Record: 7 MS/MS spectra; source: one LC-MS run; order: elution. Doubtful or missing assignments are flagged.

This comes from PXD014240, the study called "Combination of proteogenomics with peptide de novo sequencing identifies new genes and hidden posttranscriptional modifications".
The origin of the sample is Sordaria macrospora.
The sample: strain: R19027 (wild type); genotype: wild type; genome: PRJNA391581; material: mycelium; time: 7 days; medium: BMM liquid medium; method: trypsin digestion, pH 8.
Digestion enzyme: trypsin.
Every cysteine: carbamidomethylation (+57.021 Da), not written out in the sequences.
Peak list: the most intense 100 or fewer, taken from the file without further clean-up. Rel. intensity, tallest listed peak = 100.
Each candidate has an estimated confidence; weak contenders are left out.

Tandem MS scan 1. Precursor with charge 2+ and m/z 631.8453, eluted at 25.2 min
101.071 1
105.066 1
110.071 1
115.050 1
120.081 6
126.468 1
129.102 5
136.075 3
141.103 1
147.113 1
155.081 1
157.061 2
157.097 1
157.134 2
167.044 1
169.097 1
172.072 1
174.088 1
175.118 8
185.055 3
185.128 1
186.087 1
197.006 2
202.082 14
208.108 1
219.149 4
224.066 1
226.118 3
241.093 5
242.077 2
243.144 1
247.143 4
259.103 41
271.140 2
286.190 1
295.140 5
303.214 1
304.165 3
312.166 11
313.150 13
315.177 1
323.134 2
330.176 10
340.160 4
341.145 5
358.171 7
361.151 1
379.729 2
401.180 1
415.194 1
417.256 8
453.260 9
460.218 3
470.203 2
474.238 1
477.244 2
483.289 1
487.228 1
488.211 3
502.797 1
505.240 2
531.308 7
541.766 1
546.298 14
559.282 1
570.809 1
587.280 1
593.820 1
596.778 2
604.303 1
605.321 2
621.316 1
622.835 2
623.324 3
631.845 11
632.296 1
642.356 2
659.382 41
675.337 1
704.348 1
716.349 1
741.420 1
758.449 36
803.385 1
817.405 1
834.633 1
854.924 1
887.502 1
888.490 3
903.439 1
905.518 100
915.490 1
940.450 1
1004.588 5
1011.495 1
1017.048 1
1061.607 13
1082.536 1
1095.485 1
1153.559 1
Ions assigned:
* 120.081 = imm. F
* 129.102 = int(GV-CO)
* 157.097 = int(GV)
* 172.072 = int(NG)
* 174.088 = a_2
* 175.118 = y_1
* 185.055 = b_2-NH3
* 202.082 = b_2
* 219.149 = int(VF-CO)
* 241.093 = b_3-H2O
* 242.077 = b_3-NH3
* 243.144 = int(NK)
* 247.143 = int(VF)
* 259.103 = b_3
* 271.140 = int(NGV)
* 286.190 = y_2-NH3
* 303.214 = y_2
* 304.165 = int(GVF)
* 330.176 = a_4
* 340.160 = b_4-H2O
* 341.145 = b_4-NH3
* 358.171 = b_4
* 379.729 = y_6²⁺
* 417.256 = y_3
* 453.260 = y_7²⁺
* 477.244 = a_5
* 487.228 = b_5-H2O
* 488.211 = b_5-NH3
* 502.797 = y_8²⁺
* 505.240 = b_5
* 531.308 = y_9²⁺
* 546.298 = y_4
* 587.280 = b_6-NH3
* 604.303 = b_6
* 622.835 = precursor-H2O²⁺
* 631.845 = precursor²⁺
* 642.356 = y_5-NH3
* 659.382 = y_5
* 741.420 = y_6-NH3
* 758.449 = y_6
* 887.502 = y_7-H2O
* 888.490 = y_7-NH3
* 905.518 = y_7
* 1004.588 = y_8
* 1061.607 = y_9
Best hit: SNGVFVLENKR
Assignment confidence: 99%
Other possibilities: none in contention
Formula: C55H91N17O17 | Error: -1.5 ppm | Protein: Alpha-mannosidase (SMACR_00353, A0A8S8ZHH8) | Observed mass: 1261.676 Da

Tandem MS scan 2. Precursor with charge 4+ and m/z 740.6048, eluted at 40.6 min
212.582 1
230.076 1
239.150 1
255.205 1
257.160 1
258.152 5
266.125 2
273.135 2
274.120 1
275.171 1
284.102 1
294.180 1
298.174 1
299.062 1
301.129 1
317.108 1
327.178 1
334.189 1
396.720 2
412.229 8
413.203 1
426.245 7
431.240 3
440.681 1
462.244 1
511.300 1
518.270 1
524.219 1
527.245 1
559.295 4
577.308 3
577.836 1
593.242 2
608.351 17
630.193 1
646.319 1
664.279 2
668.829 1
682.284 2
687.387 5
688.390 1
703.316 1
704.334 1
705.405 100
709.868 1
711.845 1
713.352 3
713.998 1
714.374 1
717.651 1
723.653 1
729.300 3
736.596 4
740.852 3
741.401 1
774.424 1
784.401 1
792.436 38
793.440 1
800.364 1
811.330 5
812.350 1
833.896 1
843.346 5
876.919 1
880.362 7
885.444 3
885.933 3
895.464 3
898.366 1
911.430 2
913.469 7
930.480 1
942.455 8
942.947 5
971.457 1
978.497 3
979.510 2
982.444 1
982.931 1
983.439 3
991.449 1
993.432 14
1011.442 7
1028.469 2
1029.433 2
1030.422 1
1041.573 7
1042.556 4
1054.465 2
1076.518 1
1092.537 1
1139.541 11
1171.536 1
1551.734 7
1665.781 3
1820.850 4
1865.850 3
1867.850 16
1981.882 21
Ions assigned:
* 230.076 = int(DN)
* 257.160 = y_2-H2O
* 258.152 = b_2
* 266.125 = int(HQ)
* 273.135 = int(NW-CO)
* 274.120 = int(WS)
* 275.171 = y_2
* 294.180 = int(PPV)
* 298.174 = int(PVT)
* 301.129 = int(NW)
* 317.108 = int(DNS)
* 327.178 = b_3-H3PO4
* 334.189 = int(PVH)
* 396.720 = y_7²⁺
* 412.229 = y_3
* 413.203 = int(PVTD)
* 426.245 = b_4-H3PO4
* 431.240 = int(PPVH)
* 440.681 = b_8-H2O²⁺
* 462.244 = int(PVHQ)
* 511.300 = y_4
* 524.219 = b_4
* 527.245 = int(PVTDN)
* 559.295 = int(PPVHQ)
* 593.242 = b_5-H2O
* 608.351 = y_5
* 664.279 = b_6-H2O
* 682.284 = b_6
* 705.405 = y_6
* 713.352 = b_7-H3PO4
* 774.424 = y_7-H2O
* 784.401 = b_15-H3PO4²⁺
* 792.436 = y_7
* 793.440 = y_7 isotope
* 811.330 = b_7
* 876.919 = b_16²⁺
* 880.362 = b_8-H2O
* 885.444 = b_17-H3PO4²⁺
* 898.366 = b_8
* 913.469 = b_9-H3PO4
* 942.455 = b_18-H3PO4²⁺
* 978.497 = y_8
* 982.444 = b_18-H2O²⁺
* 982.931 = b_18-NH3²⁺
* 991.449 = b_18²⁺
* 993.432 = b_9-H2O
* 1011.442 = b_9
* 1041.573 = b_10-H3PO4
* 1139.541 = b_10
* 1551.734 = b_14
* 1665.781 = b_15
* 1820.850 = y_16
* 1867.850 = b_17
* 1981.882 = b_18
Best hit: RTS[Phospho]VSAESLKPVTDNSDNWSPPVHQK
Assignment confidence: 85%
Other possibilities: RT[Phospho]SVSAESLKPVTDNSDNWSPPVHQK, probability 10%
Localization is not certain.
Formula: C123H196N37O46P | Error: +1.0 ppm | Protein: cAMP-dependent protein kinase regulatory subunit (SMACR_03233, A0A8S9A2G6) | Observed mass: 2958.390 Da

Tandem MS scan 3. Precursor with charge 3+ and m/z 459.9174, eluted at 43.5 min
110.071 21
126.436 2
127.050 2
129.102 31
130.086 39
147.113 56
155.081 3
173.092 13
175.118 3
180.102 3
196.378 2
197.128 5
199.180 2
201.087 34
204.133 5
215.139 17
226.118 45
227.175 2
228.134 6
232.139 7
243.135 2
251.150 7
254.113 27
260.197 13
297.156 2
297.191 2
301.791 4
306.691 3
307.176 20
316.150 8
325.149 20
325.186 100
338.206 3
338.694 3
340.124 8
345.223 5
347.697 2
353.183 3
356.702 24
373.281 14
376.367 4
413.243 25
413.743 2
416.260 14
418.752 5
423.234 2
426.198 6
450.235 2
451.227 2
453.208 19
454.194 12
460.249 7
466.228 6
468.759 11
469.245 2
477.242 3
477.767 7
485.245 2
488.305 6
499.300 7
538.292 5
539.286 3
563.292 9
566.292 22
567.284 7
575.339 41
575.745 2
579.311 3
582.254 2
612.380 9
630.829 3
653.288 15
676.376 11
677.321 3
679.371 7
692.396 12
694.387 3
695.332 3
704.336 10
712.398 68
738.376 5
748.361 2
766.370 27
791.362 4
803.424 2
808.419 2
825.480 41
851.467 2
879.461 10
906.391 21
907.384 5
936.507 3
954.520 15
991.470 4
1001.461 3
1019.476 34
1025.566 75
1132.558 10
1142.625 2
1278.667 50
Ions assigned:
* 110.071 = imm. H
* 129.102 = y_1-H2O
* 130.086 = y_1-NH3
* 147.113 = y_1
* 173.092 = int(AE-CO)
* 199.180 = int(LI-CO)
* 201.087 = int(AE)
* 215.139 = int(EL-CO)
* 226.118 = a_3
* 227.175 = int(LI)
* 228.134 = int(GVA)
* 243.135 = int(EL)
* 251.150 = int(LH)
* 254.113 = b_3
* 260.197 = y_2
* 316.150 = int(SDL)
* 325.149 = int(N[Ammonia-loss]GVA)
* 325.186 = a_4
* 340.124 = int(HSD)
* 347.697 = y_6-H2O²⁺
* 353.183 = b_4
* 356.702 = y_6²⁺
* 373.281 = y_3
* 413.243 = y_7²⁺
* 413.743 = y_7²⁺ isotope
* 451.227 = int(AELH)
* 453.208 = int(LHSD)
* 468.759 = y_8-H2O²⁺
* 477.767 = y_8²⁺
* 488.305 = y_4
* 575.339 = y_5
* 630.829 = y_12-H2O²⁺
* 694.387 = y_6-H2O
* 712.398 = y_6
* 825.480 = y_7
* 936.507 = y_8-H2O
* 954.520 = y_8
* 1025.566 = y_9
* 1278.667 = y_12
Best hit: VN[Ammonia-loss]GVAELHSDLIK
Assignment confidence: 70%
Other possibilities: none in contention
Observed mass: 1376.730 Da

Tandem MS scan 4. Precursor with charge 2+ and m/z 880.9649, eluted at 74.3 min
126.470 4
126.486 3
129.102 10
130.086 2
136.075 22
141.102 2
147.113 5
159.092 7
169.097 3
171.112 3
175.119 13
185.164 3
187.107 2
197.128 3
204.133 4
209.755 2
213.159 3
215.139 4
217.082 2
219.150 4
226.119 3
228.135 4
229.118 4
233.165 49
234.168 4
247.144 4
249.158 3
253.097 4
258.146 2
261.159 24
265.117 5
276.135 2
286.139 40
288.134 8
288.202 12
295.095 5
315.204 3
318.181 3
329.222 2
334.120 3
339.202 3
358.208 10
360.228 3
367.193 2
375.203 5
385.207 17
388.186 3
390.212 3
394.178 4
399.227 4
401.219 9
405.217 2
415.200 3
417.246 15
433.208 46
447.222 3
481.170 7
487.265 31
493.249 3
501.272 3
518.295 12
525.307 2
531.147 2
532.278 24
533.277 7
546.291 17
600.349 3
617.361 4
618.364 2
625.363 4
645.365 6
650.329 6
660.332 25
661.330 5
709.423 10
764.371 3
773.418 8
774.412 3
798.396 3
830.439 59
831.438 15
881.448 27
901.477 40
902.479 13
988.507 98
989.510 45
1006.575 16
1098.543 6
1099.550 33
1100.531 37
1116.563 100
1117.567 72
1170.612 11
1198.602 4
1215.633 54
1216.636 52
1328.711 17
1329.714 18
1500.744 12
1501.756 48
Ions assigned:
* 171.112 = int(IG)
* 175.119 = y_1
* 185.164 = int(LV-CO)
* 213.159 = int(LV)
* 228.135 = int(VQ)
* 229.118 = int(DL)
* 233.165 = a_2
* 234.168 = a_2 isotope
* 261.159 = b_2
* 286.139 = int(IGD)
* 288.202 = y_2
* 318.181 = b_3
* 385.207 = int(GDLV)
* 399.227 = int(IGDL)
* 415.200 = b_4-H2O
* 417.246 = y_3
* 433.208 = b_4
* 518.295 = a_5
* 532.278 = y_4
* 533.277 = y_4 isotope
* 546.291 = b_5
* 645.365 = b_6
* 660.332 = y_5
* 661.330 = y_5 isotope
* 773.418 = b_7
* 830.439 = y_7
* 831.438 = y_7 isotope
* 901.477 = y_8
* 902.479 = y_8 isotope
* 988.507 = b_10
* 989.510 = b_10 isotope
* 1098.543 = y_10-H2O
* 1099.550 = y_10-NH3
* 1116.563 = y_10
* 1117.567 = y_10 isotope
* 1198.602 = y_11-NH3
* 1215.633 = y_11
* 1216.636 = y_11 isotope
* 1328.711 = y_12
* 1329.714 = y_12 isotope
* 1500.744 = y_14
Best hit: FIGDLVQSAGLQDELR
Assignment confidence: 99%
Other possibilities: none in contention
Formula: C77H125N21O26 | Error: +2.7 ppm | Protein: Phosphoacetylglucosamine mutase (SMACR_05188, A0A8S8ZSI7) | Observed mass: 1759.915 Da

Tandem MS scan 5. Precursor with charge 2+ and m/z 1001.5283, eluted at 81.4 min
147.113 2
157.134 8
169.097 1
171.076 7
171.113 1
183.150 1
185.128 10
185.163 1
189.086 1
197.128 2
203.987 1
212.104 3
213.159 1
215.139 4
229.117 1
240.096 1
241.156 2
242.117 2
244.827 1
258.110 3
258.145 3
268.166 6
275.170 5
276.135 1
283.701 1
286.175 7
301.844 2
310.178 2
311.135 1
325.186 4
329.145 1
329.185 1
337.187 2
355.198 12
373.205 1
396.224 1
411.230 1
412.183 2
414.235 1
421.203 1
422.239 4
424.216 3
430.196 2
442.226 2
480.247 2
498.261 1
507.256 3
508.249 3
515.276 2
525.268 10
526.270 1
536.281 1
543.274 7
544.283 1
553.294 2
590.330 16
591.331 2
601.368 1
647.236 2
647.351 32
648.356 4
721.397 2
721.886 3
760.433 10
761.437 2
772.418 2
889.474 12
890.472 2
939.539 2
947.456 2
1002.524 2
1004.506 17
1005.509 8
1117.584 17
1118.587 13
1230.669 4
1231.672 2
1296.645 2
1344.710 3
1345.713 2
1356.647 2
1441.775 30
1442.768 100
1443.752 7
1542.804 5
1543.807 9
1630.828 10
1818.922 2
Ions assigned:
* 147.113 = y_1
* 157.134 = a_2
* 169.097 = int(PA)
* 171.076 = int(TS-H2O)
* 171.113 = int(LG)
* 185.128 = b_2
* 189.086 = int(TS)
* 197.128 = int(LT-H2O)
* 212.104 = int(PN)
* 215.139 = int(LT)
* 229.117 = int(LN[Deamidated])
* 258.145 = y_2-NH3
* 268.166 = b_3-H2O
* 275.170 = y_2
* 276.135 = int(FQ)
* 286.175 = b_3
* 325.186 = int(PNL)
* 355.198 = b_4-H2O
* 373.205 = b_4
* 422.239 = y_3
* 442.226 = b_5-H2O
* 543.274 = b_6-H2O
* 544.283 = b_6-H2O isotope
* 553.294 = int(PNLLN[Deamidated])
* 590.330 = y_5
* 591.331 = y_5 isotope
* 647.351 = y_6
* 648.356 = y_6 isotope
* 760.433 = y_7
* 761.437 = y_7 isotope
* 889.474 = y_8
* 890.472 = y_8 isotope
* 1004.506 = y_9
* 1005.509 = y_9 isotope
* 1117.584 = y_10
* 1118.587 = y_10 isotope
* 1230.669 = y_11
* 1231.672 = y_11 isotope
* 1344.710 = y_12
* 1345.713 = y_12 isotope
* 1441.775 = y_13
* 1542.804 = y_14
* 1543.807 = y_14 isotope
Best hit: ALTSSTPNLLN[Deamidated]ELGPAFQK
Assignment confidence: 99%
Other possibilities: none in contention
Formula: C89H144N22O30 | Error: +0.1 ppm | Protein: F-actin-capping protein subunit alpha (SMACR_06334, A0A8S8ZZZ7) | Observed mass: 2001.042 Da

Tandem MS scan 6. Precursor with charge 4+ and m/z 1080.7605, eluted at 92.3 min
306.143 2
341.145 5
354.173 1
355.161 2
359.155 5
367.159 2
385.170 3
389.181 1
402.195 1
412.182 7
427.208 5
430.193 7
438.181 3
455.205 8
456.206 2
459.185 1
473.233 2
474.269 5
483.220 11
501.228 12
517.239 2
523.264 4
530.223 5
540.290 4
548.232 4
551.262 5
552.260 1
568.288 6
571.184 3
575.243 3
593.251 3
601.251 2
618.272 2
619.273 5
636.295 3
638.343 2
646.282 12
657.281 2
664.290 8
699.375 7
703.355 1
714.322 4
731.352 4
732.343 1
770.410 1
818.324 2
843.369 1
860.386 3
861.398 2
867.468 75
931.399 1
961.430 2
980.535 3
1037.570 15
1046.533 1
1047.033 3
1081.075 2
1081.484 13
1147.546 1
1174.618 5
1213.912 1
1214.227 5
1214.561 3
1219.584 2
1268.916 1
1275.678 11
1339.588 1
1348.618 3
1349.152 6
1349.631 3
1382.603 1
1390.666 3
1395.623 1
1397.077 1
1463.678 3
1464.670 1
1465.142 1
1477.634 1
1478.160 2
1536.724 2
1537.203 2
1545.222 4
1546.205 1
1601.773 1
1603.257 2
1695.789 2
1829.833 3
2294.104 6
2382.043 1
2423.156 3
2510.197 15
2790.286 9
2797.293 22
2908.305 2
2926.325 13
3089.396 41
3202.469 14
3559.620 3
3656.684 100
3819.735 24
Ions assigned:
* 306.143 = int(AAY)
* 341.145 = b_4-H2O
* 359.155 = b_4
* 389.181 = int(AYPG)
* 402.195 = a_5
* 412.182 = b_5-H2O
* 430.193 = b_5
* 473.233 = a_6
* 474.269 = y_4
* 483.220 = b_6-H2O
* 501.228 = b_6
* 548.232 = int(W[Dioxidation]LDT)
* 568.288 = int(PGNWL)
* 636.295 = a_7
* 638.343 = y_12²⁺
* 646.282 = b_7-H2O
* 664.290 = b_7
* 699.375 = y_6
* 731.352 = int(PGNWLY)
* 770.410 = y_7
* 867.468 = y_8
* 980.535 = y_9
* 1037.570 = y_10
* 1046.533 = y_18²⁺
* 1147.546 = y_20²⁺
* 1174.618 = y_11
* 1219.584 = y_31³⁺
* 1275.678 = y_12
* 1348.618 = y_23²⁺
* 1390.666 = y_24-NH3²⁺
* 1463.678 = y_25²⁺
* 1536.724 = y_26-NH3²⁺
* 1545.222 = y_26²⁺
* 1601.773 = y_27²⁺
* 2294.104 = y_20
* 2423.156 = y_21
* 2510.197 = y_22
* 2797.293 = y_24
* 2908.305 = y_25-H2O
* 2926.325 = y_25
* 3089.396 = y_26
* 3202.469 = y_27
* 3559.620 = y_30
* 3656.684 = y_31
* 3819.735 = y_32
Best hit: AGETAAYPGNWLYETWSESDLKEW[Dioxidation]LDTHGIPAPQPTTR
Assignment confidence: 80%
Other possibilities: none in contention
Observed mass: 4319.013 Da

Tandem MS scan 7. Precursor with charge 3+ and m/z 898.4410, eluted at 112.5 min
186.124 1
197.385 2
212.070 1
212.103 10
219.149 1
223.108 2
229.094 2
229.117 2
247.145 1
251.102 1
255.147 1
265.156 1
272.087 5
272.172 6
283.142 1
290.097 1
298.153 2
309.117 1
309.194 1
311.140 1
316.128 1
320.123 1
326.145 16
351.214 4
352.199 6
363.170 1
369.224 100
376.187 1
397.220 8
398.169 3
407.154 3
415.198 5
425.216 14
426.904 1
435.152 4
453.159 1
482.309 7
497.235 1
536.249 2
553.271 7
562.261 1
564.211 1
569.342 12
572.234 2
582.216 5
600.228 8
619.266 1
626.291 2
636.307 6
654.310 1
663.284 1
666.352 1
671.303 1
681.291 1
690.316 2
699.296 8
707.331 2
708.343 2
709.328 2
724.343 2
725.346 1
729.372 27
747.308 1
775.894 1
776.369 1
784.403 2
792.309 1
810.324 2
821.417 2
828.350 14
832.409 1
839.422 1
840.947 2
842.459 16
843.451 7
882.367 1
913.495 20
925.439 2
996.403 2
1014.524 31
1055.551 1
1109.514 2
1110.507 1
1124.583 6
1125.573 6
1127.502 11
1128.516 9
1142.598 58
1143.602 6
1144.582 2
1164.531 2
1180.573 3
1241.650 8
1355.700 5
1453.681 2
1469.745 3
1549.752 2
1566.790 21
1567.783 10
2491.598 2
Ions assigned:
* 212.103 = int(PN)
* 219.149 = int(FV-CO)
* 223.108 = int(SY-CO)
* 229.094 = int(NN)
* 229.117 = int(VE)
* 247.145 = int(FV)
* 251.102 = int(SY)
* 255.147 = y_2-NH3
* 272.087 = b_3-H2O
* 272.172 = y_2
* 283.142 = int(YF-CO)
* 290.097 = b_3
* 311.140 = int(YF)
* 316.128 = int(EW)
* 326.145 = int(PNN)
* 351.214 = y_3-H2O
* 352.199 = y_3-NH3
* 369.224 = y_3
* 376.187 = int(FVE)
* 397.220 = int(WIP)
* 398.169 = int(SYF)
* 415.198 = int(VEW)
* 425.216 = int(PNNV)
* 435.152 = b_4-H2O
* 453.159 = b_4
* 482.309 = y_4
* 553.271 = int(PNNVQ)
* 569.342 = y_5
* 572.234 = a_5
* 582.216 = b_5-H2O
* 600.228 = b_5
* 671.303 = a_6
* 681.291 = b_6-H2O
* 699.296 = b_6
* 729.372 = y_6
* 810.324 = b_7-H2O
* 828.350 = b_7
* 842.459 = y_7
* 913.495 = y_8
* 996.403 = b_8-H2O
* 1014.524 = y_9
* 1109.514 = b_9-H2O
* 1124.583 = y_10-H2O
* 1125.573 = y_10-NH3
* 1127.502 = b_9
* 1142.598 = y_10
* 1143.602 = y_10 isotope
* 1241.650 = y_11
* 1355.700 = y_12
* 1469.745 = y_13
* 1549.752 = y_14-NH3
* 1566.790 = y_14
* 1567.783 = y_14 isotope
Best hit: N[Deamidated]SSYFVEWIPNNVQTALCSIPPR
Assignment confidence: 98%
Other possibilities: none in contention
Formula: C121H181N31O37S | Error: +2.1 ppm | Observed mass: 2692.301 Da